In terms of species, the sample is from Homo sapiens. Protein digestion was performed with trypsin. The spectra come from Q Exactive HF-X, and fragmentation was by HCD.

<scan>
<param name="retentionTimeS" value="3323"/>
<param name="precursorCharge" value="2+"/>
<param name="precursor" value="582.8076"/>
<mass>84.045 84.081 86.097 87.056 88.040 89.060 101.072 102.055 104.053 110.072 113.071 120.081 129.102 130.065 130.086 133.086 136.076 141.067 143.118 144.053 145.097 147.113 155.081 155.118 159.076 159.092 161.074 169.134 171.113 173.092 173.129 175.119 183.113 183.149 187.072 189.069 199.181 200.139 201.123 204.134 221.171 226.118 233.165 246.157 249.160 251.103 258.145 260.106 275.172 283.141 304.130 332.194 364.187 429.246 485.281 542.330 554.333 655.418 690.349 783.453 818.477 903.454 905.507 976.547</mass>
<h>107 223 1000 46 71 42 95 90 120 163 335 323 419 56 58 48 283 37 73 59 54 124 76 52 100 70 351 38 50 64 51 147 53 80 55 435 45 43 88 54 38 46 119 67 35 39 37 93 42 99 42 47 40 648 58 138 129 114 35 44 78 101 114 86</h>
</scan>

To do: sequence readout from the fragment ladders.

For the precursor at m/z 582.8076 in charge state 2+, the neutral mass is 1163.601 Da.

y series, read from the C-terminus, starting from water plus a proton (19.018):
y1 147.113: +128.095 = K
y2 275.172: +128.059 = Q
y3 332.194: +57.022 = G
y4 429.246: +97.052 = P
y5 542.330: +113.084 = L/I
y6 655.418: +113.088 = L/I
y7 818.477: +163.059 = Y
y8 905.507: +87.030 = S
y9 976.547: +71.040 = A
Step from the last y ion to MH+: 188.06 = a gap that could be G + M, or S + T

b fragments, read from the N-terminus, starting with one proton (1.007):
b2 189.069: +188.062 = a gap that could be G + M, or S + T
b3 260.106: +71.037 = A

These singly charged ions give only part of the sequence: [188.062 Da]ASYLLPGQK. Any L could be I.

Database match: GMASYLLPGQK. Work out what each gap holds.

GM accounts for the 188.062 gap (calc. 188.062).
Peptide mass: 1163.601 Da (calculated).

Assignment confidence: 99%
Fragment annotation:
147.113,y1 +K
275.172,y2 +Q
332.194,y3 +G
429.246,y4 +P
542.330,y5 +L
655.418,y6 +L
818.477,y7 +Y
905.507,y8 +S
976.547,y9 +A
189.069,b2 +GM
260.106,b3 +A
129.102,y1-H2O
130.086,y1-NH3
258.145,y2-NH3
161.074,a2
141.067,int AS-H2O
155.081,int PG
159.076,int AS
251.103,int SY
283.141,int PGQ
364.187,int SYL
84.045,imm Q-NH3
84.081,imm K-NH3
86.097,imm L/I
101.072,imm Q
104.053,imm M
136.076,imm Y